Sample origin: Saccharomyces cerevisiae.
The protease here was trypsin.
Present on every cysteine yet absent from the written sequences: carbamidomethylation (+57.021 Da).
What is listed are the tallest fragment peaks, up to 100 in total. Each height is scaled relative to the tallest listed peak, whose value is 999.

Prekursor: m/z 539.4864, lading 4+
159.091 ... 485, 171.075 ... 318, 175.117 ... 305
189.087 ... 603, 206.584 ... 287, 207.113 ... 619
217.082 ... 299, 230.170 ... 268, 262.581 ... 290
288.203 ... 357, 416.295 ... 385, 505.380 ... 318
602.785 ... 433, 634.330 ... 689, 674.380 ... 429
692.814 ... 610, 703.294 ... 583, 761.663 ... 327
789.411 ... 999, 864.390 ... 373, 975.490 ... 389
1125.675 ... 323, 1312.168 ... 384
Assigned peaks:
- 175.117: y1
- 288.203: y2
- 416.295: y3
- 674.380: y5
- 789.411: y6
- 975.490: y7
- 602.785: y9²⁺
- 217.082: b2
- 703.294: b6
- 189.087: a2
- 159.091: imm(W)
Likeliest peptide: SEKENDTM(+15.99)DNWDEEKLR
Estimated confidence: 0.99
Chemical formula: C87H135N25O37S; Calculated mass: 2153.9171 Da; Error: -0.3 ppm; Cleavages seen: 9 of 16; Species: Saccharomyces cerevisiae; Order taken from the database: S1-E2, K3-D6, T7-M8, D9-N10